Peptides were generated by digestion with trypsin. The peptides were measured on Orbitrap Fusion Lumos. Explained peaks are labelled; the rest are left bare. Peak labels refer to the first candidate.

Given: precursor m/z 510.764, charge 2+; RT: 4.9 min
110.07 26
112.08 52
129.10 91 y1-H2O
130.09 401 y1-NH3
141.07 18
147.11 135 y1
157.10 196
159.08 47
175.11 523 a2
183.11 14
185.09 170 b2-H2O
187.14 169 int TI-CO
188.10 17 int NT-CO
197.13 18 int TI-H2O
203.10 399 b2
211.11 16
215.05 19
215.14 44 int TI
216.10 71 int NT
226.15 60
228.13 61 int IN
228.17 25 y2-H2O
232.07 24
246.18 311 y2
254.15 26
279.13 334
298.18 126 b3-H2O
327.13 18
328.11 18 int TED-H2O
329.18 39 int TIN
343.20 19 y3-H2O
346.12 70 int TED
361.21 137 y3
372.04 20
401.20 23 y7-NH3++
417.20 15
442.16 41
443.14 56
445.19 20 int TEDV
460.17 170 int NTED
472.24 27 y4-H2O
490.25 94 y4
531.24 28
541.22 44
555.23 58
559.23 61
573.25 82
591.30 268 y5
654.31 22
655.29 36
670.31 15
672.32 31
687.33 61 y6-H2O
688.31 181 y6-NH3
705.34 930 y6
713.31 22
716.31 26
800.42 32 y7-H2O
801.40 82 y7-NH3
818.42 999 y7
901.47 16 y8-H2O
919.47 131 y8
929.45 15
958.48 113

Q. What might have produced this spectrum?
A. TTINTEDVK, 99%

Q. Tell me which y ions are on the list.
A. y1, y2, y3, y4, y5, y6, y7 and y8.

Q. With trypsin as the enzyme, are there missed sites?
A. Zero.